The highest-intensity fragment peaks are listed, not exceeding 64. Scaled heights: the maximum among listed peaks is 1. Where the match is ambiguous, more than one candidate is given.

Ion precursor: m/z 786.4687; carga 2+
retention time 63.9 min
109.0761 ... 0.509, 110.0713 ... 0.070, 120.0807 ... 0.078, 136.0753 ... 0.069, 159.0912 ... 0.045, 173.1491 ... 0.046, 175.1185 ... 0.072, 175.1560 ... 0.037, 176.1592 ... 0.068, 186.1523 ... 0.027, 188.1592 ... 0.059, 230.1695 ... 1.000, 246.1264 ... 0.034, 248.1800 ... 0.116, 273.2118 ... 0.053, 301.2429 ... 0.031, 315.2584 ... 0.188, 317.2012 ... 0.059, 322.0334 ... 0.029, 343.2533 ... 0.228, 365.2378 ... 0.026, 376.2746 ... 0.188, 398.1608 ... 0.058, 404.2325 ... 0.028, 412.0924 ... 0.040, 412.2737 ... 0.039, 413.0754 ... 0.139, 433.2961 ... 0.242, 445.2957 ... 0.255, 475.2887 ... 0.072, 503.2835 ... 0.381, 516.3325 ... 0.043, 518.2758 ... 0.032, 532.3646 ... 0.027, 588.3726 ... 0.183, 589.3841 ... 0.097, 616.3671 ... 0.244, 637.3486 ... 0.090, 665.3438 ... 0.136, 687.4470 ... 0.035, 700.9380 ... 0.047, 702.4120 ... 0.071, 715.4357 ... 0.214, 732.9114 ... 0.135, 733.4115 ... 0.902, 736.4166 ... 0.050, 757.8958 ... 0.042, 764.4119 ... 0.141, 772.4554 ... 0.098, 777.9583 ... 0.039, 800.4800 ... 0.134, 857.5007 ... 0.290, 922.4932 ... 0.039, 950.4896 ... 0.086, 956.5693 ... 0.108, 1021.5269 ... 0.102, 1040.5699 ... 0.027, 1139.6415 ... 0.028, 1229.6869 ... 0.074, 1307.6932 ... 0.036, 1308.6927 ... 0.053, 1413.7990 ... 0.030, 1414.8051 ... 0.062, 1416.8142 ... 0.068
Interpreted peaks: 230.1695 -> tag ion, 315.2584 -> a1, 343.2533 -> b1, 376.2746 -> y1, 433.2961 -> y2, 475.2887 -> a2, 503.2835 -> b2, 532.3646 -> y3, 588.3726 -> a3, 589.3841 -> y4, 616.3671 -> b3, 715.4357 -> b4, 772.4554 -> b5, 777.9583 -> precursor-NH3^2, 800.4800 -> y6, 857.5007 -> y7, 956.5693 -> y8, 1040.5699 -> b8, 1139.6415 -> b9, 1229.6869 -> y10
Possible peptides:
* [+229.1629]-IC[+57.0215]IVGPNGVGK[+229.1629] | 0.99
Modifications: a TMT 6/10/11-plex tag on the N-terminus, carbamidomethylation on C2 and a TMT 6/10/11-plex tag on K11
Error: -2.7 ppm
From protein: ATP-binding cassette sub-family F member 1 (Abcf1, Q6P542)
Location: 646-656
Organism: Mus musculus
Neutral mass: 1570.923 Da
Residues whose order the peaks leave open: P6-N7

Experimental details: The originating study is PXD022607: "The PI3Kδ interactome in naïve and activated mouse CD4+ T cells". Sample organism: Mus musculus. Conditions of this sample: material: CD4+ T cell blasts; extract: streptavidin affinity purification; mixed: p110δ-AviTag vs control pull-down, unstimulated vs TCR-stimulated. Peptides were produced with trypsin as the protease. Instrument used: Q Exactive Plus. Fragmentation used: HCD.